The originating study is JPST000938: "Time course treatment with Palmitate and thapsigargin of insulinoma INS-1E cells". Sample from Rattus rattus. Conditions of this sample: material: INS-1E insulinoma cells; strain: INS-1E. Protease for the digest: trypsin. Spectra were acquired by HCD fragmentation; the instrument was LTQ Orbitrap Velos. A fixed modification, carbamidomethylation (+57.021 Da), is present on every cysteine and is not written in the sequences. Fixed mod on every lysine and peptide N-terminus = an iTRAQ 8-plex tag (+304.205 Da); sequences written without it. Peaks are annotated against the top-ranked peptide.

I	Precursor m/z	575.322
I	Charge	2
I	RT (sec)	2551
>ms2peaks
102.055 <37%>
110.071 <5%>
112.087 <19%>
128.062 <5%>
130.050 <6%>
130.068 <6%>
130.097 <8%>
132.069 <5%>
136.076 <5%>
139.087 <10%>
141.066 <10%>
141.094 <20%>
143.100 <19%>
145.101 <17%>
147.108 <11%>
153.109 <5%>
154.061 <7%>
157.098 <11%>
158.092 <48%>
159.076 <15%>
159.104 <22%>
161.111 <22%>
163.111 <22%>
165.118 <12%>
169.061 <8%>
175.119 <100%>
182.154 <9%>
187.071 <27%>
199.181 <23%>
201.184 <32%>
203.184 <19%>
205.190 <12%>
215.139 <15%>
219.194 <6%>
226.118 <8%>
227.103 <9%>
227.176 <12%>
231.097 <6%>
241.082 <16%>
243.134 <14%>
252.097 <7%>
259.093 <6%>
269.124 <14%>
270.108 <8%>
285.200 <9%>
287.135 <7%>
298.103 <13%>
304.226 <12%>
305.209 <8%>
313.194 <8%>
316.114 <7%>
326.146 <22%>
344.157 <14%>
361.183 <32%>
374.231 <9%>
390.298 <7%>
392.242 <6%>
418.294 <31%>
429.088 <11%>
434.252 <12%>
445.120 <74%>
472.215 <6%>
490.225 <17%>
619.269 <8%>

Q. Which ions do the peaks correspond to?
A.
- 102.055: immonium E
- 112.087: immonium R-NH3
- 158.092: y1-NH3
- 175.119: y1
- 287.135: y2-NH3
- 298.103: int(EEG-H2O)
- 305.209: cleaved tag
- 316.114: int(EEG)
- 344.157: y3-NH3
- 361.183: y3
- 390.298: a1
- 418.294: b1
- 472.215: y4-H2O
- 490.225: y4
- 619.269: y5

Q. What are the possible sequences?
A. LLEEGER - 0.99